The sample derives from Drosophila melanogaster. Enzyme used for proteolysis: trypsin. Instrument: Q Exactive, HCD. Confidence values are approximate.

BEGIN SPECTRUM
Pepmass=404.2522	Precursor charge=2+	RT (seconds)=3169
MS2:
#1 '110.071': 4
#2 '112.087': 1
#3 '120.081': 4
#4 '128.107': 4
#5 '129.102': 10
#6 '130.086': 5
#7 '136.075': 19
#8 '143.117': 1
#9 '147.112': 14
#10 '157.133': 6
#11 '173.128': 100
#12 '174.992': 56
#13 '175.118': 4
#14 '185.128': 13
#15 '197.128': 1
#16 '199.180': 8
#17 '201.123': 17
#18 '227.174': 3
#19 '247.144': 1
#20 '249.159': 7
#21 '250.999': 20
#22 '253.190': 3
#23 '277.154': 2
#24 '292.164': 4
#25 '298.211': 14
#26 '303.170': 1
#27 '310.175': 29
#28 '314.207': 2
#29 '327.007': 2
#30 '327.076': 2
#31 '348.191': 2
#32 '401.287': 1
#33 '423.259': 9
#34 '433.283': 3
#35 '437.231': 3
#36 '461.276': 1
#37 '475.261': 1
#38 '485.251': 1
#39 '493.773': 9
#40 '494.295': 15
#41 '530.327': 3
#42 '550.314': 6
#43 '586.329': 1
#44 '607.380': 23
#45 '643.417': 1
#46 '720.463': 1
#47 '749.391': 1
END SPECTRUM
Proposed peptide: SLLALYK (prob. 99%)
Explained intensity: 69%; Bond coverage: 6 of 6; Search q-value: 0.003; From protein: Small ribosomal subunit protein uS12 (RpS23, Q8T3U2); Protein positions: 129-135; Neutral mass: 806.490 Da
Interpreted peaks: 173.128: a2, 310.175: y2, 607.380: y5, 136.075: Imm-Y, 201.123: b2, 494.295: y4, 147.112: y1, 298.211: int. LLA, 185.128: int. LA, 129.102: y1-H2O, 423.259: y3, 199.180: int. LL-CO, 249.159: int. LY-CO, 157.133: int. LA-CO, 130.086: y1-NH3, 292.164: y2-H2O, 227.174: int. LL, 277.154: int. LY, 348.191: int. ALY, 314.207: b3, 461.276: int. LALY, 720.463: y6